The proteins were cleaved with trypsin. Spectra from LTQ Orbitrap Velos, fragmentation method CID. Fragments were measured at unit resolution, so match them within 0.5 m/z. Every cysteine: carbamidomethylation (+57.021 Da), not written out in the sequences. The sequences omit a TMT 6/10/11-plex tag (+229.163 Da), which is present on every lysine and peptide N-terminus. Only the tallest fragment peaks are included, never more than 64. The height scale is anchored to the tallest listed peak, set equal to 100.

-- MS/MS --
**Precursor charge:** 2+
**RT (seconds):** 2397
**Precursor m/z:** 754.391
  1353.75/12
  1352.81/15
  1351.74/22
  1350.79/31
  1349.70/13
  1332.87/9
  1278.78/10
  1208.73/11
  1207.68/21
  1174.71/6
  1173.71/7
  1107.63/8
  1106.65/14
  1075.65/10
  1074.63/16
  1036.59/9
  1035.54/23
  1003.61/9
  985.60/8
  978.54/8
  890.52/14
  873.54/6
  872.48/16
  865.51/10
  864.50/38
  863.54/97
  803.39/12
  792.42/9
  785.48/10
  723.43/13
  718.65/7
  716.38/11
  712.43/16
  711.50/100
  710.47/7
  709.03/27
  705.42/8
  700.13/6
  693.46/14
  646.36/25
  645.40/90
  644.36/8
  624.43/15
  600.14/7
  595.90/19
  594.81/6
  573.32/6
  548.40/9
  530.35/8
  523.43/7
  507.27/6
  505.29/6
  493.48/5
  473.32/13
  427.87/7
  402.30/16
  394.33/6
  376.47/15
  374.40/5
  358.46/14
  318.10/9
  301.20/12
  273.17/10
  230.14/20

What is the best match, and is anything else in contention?
ATAGDASSIAVCR
Estimated probability: 99%
Other candidates: none close

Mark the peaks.
505.29 = y4, 705.42 = y6, 792.42 = y7, 863.54 = y8, 978.54 = y9, 1035.54 = y10, 1106.65 = y11, 1207.68 = y12, 301.20 = b1, 402.30 = b2, 473.32 = b3, 530.35 = b4, 645.40 = b5, 716.38 = b6, 803.39 = b7, 890.52 = b8, 1003.61 = b9, 1074.63 = b10, 1173.71 = b11, 318.10 = y2-NH3, 785.48 = b7-H2O, 872.48 = b8-H2O, 985.60 = b9-H2O, 273.17 = a1, 374.40 = a2, 646.36 = b5 isotope, 864.50 = y8 isotope, 873.54 = b8-H2O isotope, 1036.59 = y10 isotope, 1075.65 = b10 isotope, 1107.63 = y11 isotope, 1174.71 = b11 isotope, 1208.73 = y12 isotope